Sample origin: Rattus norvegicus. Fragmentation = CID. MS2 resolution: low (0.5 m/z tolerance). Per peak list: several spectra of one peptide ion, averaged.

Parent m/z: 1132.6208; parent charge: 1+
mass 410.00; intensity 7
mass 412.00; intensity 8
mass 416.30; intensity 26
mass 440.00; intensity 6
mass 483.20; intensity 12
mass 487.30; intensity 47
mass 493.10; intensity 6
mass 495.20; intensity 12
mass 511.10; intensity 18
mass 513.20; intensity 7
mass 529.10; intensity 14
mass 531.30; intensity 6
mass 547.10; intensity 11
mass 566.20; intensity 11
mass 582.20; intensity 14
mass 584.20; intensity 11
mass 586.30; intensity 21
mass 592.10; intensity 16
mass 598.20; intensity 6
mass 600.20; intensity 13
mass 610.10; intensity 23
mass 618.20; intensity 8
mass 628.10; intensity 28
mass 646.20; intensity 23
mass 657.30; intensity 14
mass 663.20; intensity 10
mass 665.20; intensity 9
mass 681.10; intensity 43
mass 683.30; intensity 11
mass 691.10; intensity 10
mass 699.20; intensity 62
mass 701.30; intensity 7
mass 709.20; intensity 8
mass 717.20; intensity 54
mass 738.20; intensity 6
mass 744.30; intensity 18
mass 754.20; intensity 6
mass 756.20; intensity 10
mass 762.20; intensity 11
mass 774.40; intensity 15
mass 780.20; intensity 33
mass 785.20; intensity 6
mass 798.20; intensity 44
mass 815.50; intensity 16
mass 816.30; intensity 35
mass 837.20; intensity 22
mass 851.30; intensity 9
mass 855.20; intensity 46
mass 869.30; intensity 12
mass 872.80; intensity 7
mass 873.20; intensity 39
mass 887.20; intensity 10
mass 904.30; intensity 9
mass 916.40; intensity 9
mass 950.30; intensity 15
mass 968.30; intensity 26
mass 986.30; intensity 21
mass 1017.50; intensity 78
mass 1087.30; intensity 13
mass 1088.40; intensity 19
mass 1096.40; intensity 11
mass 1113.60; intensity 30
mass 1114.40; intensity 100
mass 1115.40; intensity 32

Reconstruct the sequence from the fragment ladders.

Precursor m/z = 1132.6208, charge = 1+, neutral mass = 1131.614 Da.

The y ladder begins at 19.018 (water plus a proton) and is read from the C-terminus:
y ion 416.30: +397.28 = a gap of unknown composition
y ion 487.30: +71.00 = A
y ion 586.30: +99.00 = V
y ion 657.30: +71.00 = A
y ion 744.30: +87.00 = S
y ion 815.50: +71.20 = A
y ion 916.40: +100.90 = T
y ion 1017.50: +101.10 = T
From the end of the y ladder to the whole peptide (MH+): 115.12 = D

The b ladder begins at 1.007 (a proton) and is read from the N-terminus:
b ion 547.10: +546.09 = a gap of unknown composition
b ion 646.20: +99.10 = V
b ion 717.20: +71.00 = A
b ion 816.30: +99.10 = V
b ion 873.20: +56.90 = G
b ion 986.30: +113.10 = L/I
Step from the last b ion to MH+ less water: 128.31 = K/Q

The peptide that matches is DTTASAVAVGLK, with a calculated mass of 1131.614 Da. Telling L from I or K from Q takes more than these masses.

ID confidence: very high, 99%
Peak labels: y4 (416.30), y5 (487.30), b6-H2O (529.10), b6 (547.10), y6 (586.30), b7-H2O (628.10), b7 (646.20), y7 (657.30), b8-H2O (699.20), b8 (717.20), y8 (744.30), b9-H2O (798.20), y9 (815.50), b9 (816.30), b10-H2O (855.20), b10 (873.20), y10 (916.40), b11-H2O (968.30), b11 (986.30), y11 (1017.50), prec-H2O (1114.40)